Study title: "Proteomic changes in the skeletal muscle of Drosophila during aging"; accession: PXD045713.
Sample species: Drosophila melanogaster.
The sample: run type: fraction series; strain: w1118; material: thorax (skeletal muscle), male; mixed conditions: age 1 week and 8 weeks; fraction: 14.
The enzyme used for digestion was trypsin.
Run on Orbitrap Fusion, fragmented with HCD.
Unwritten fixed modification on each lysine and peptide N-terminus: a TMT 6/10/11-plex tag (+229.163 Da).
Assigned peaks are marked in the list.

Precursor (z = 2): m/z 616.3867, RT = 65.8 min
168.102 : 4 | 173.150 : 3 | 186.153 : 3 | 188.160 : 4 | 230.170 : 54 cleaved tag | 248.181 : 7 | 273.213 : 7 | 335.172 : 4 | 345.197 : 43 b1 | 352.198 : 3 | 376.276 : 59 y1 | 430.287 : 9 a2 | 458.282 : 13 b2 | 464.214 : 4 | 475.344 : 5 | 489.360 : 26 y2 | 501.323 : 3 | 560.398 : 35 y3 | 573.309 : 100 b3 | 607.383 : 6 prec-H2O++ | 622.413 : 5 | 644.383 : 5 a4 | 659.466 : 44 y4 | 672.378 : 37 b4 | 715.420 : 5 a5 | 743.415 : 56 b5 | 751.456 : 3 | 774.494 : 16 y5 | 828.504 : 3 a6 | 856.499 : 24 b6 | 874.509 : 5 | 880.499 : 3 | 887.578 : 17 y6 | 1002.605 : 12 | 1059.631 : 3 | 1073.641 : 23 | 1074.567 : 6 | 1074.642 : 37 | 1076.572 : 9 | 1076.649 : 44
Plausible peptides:
#1 DLDVAIK (65%)
#2 DIDVAIK (30%)
Mass alone cannot separate the I and L versions.
Observed mass: 1230.759 Da